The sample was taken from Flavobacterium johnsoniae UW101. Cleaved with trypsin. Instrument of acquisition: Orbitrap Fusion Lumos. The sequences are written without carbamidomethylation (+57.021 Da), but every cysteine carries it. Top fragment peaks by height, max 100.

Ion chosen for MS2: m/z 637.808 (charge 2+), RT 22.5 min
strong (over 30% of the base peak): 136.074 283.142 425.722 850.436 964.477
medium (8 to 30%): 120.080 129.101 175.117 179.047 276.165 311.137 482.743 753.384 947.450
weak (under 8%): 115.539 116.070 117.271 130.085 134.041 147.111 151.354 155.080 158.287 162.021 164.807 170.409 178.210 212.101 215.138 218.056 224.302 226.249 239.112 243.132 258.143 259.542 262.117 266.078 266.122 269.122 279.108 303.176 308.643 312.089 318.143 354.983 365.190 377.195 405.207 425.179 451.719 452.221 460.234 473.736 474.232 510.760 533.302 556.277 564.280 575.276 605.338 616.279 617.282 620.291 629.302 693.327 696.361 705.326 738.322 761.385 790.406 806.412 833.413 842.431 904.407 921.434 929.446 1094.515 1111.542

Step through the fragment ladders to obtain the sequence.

The precursor sits at m/z 637.808 with charge 2+, so the neutral mass is 1273.601 Da.

y ladder (C-terminus first), start = water + proton (19.018):
y1 175.117: +156.099 = R
y2 276.165: +101.048 = T
y3 405.207: +129.042 = E
y4 533.302: +128.095 = K
y5 696.361: +163.059 = Y
y6 753.384: +57.023 = G
y7 850.436: +97.052 = P
y8 964.477: +114.041 = N
y9 1111.542: +147.065 = F
Difference between MH+ and the last y ion: 163.07 = Y

The b ladder begins at 1.007 (a proton) and is read from the N-terminus:
b2 311.137: +310.130 = a mass that would fit F + Y
b3 425.179: +114.042 = N

Record: peptide YFNPGYKETR, matched; mass 1273.609 Da, calculated.

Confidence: near certain
Interpreted peaks: y7 = 850.436 | a2 = 283.142 | y7 2+ = 425.722 | immonium Y = 136.074 | y8 = 964.477 | b2 = 311.137 | y2 = 276.165 | y6 = 753.384 | immonium F = 120.080 | y8 2+ = 482.743 | y1 = 175.117 | y8-NH3 = 947.450 | internal FN = 262.117 | y5 = 696.361 | y4 = 533.302 | b3 = 425.179 | y8-NH3 2+ = 474.232 | y7-NH3 = 833.413 | y9 2+ = 556.277 | y3 = 405.207 | y9 = 1111.542 | internal PGY = 318.143 | internal KE = 258.143 | y8-H2O 2+ = 473.736 | y6 2+ = 377.195 | y9-NH3 = 1094.515 | internal PGYKE = 575.276 | internal PG = 155.080 | internal NPG = 269.122 | internal NP = 212.101